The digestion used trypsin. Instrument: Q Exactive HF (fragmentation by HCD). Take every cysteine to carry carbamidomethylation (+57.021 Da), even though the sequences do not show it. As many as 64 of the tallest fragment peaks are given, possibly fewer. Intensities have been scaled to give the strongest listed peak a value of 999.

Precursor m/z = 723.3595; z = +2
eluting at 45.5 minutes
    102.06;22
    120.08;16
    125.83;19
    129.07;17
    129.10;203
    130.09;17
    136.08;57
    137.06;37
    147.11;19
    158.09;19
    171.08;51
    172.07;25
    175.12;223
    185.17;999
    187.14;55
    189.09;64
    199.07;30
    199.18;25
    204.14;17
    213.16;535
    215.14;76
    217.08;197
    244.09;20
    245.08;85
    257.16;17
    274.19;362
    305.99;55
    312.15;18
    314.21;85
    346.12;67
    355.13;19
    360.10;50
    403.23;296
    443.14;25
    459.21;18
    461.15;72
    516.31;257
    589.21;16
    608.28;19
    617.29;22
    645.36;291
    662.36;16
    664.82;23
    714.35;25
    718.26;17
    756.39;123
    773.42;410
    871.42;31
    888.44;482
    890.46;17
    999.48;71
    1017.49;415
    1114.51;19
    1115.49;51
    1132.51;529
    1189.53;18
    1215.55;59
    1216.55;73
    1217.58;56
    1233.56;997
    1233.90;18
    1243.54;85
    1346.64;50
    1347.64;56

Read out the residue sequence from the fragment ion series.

The precursor m/z of 723.3595 at charge 2+ translates to a neutral mass of 1444.704 Da.

y ladder from the C-terminus, baseline water + proton = 19.018:
y1 175.12: +156.10 = R
y2 274.19: +99.07 = V
y3 403.23: +129.04 = E
y4 516.31: +113.08 = L/I
y5 645.36: +129.05 = E
y6 773.42: +128.06 = Q
y7 888.44: +115.02 = D
y8 1017.49: +129.05 = E
y9 1132.51: +115.02 = D
y10 1233.56: +101.05 = T
y11 1346.64: +113.08 = L/I
Final y -> MH+: 99.07 = V

b series, reading in from the N-terminus, initial value a proton (1.007):
b2 213.16: +212.15 = a gap, perhaps L/I + V
b3 314.21: +101.05 = T

The peptide VLTDEDQEIEVR is the match, with a theoretical mass of 1444.705 Da. The steps do not tell L from I, so the letters chosen there are not shown by the ladders.

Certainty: 99%
Identified fragments: immonium E 102.06, y1-NH3+ 158.09, y1+ 175.12, a2+ 185.17, LT-CO internal 187.14, TD-CO internal 189.09, TD-H2O internal 199.07, b2+ 213.16, LT internal 215.14, TD internal 217.08, DQ internal 244.09, DE internal 245.08, y2-NH3+ 257.16, y2+ 274.19, b3+ 314.21, TDE internal 346.12, DED internal 360.10, y3+ 403.23, LTDE internal 459.21, TDED internal 461.15, y4+ 516.31, y10-H2O++ 608.28, y10++ 617.29, y5+ 645.36, y11-H2O++ 664.82, p-H2O++ 714.35, y6-NH3+ 756.39, y6+ 773.42, y7-NH3+ 871.42, y7+ 888.44, y8-H2O+ 999.48, y8+ 1017.49, y9-H2O+ 1114.51, y9-NH3+ 1115.49, y9+ 1132.51, y10-H2O+ 1215.55, y10-H2O+ 13C 1216.55, y10+ 1233.56, y11+ 1346.64, y11+ 13C 1347.64